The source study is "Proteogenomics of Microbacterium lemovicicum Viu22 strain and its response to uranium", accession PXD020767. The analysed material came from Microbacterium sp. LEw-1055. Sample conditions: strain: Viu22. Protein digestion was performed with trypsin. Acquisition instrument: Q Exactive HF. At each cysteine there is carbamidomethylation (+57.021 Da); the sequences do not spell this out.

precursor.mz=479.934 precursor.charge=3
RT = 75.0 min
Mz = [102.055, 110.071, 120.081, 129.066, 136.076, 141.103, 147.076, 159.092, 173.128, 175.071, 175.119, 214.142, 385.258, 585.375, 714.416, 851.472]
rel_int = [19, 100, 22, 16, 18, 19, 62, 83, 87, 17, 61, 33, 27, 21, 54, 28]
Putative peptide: SSIWLHESIPLR (99%)
Modifications: none
Intensity explained: 71%
Cleavages seen: 6 of 11
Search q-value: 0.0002
Measured neutral mass: 1436.780 Da
Order taken from the database: I3-L5, S8-I9, P10-L11
Peak annotations: 175.119 = y1, 385.258 = y3, 585.375 = y5, 714.416 = y6, 851.472 = y7, 175.071 = b2, 147.076 = a2, 102.055 = imm. E, 110.071 = imm. H, 159.092 = imm. W